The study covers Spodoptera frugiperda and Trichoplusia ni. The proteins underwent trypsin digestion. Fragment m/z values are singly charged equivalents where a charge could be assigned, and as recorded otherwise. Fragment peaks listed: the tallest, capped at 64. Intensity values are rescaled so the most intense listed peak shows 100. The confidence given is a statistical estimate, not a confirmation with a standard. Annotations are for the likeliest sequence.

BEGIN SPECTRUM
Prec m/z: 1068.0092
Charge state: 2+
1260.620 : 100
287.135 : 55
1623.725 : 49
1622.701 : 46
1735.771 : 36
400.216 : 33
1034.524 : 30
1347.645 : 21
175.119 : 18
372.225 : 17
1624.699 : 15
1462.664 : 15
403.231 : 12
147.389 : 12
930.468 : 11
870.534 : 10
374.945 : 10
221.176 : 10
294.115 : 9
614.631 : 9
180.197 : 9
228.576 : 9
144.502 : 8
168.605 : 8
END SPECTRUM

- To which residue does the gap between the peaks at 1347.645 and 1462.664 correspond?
  For a gap of 115.019, the match is aspartate (D), with residue mass 115.027.

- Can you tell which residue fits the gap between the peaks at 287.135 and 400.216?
  Difference 113.081, in line with leucine or isoleucine (L/I) (residue mass 113.084).

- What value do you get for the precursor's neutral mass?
  The calculation (m/z − 1.00728) × 2 returns 2134.004 Da.

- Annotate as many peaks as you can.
    175.12 y(1)
  403.23 y(3)
  1034.52 y(9)
  1260.62 y(11)
  1347.65 y(12)
  1462.66 y(13)
  1622.70 y(14)
  1735.77 y(15)
  287.14 b(3)
  400.22 b(4)

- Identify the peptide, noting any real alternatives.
  TANIIC(+57.02)DSPEGTTC(+57.02)LVIDR
Est. probability: 0.99
Other candidates: none close

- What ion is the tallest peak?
  The ion at m/z 1260.620 is y(11), corresponding to the last 11 residues (PEGTTCLVIDR), charge 1+.

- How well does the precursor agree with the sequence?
  m/z calculated: 1068.0090. Resulting error: +0.2 ppm.